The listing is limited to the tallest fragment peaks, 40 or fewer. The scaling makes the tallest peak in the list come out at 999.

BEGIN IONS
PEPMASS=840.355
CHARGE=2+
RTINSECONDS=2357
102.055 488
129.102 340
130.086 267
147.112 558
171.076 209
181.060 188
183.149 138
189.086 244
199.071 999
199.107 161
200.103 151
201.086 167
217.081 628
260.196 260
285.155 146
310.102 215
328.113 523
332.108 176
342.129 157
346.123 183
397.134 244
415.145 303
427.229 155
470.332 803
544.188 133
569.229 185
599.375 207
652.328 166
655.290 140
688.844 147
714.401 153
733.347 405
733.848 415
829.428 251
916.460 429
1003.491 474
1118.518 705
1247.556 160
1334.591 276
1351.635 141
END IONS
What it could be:
  ESESEDSSDDEPLIK - 0.90
Formula: C67H106N16O34
Explained intensity: 72%
Cleavages seen: 12 of 14
Protein: Protein DEK (DEK, P35659)
Position in protein: 300-314
Taxon: Homo sapiens
Stretches of unproven order: E1-S2, P12-L13
Fragment annotation:
- 102.055: a1
- 129.102: y1-H2O
- 130.086: y1-NH3
- 147.112: y1
- 189.086: a2
- 199.071: b2-H2O
- 217.081: b2
- 260.196: y2
- 328.113: b3-H2O
- 332.108: internal-SED
- 342.129: internal-DEP
- 346.123: b3
- 415.145: b4-H2O
- 470.332: y4
- 544.188: b5-H2O
- 599.375: y5
- 714.401: y6
- 829.428: y7
- 916.460: y8
- 1003.491: y9
- 1118.518: y10
- 1247.556: y11
- 1334.591: y12

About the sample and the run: Taxonomy: Homo sapiens. Experimental condition: method: strong cation exchange fractionation; extract: strong cation exchange peptide fraction; fraction: SCX fraction 2. The digest was prepared with trypsin. The spectra were recorded with HCD fragmentation.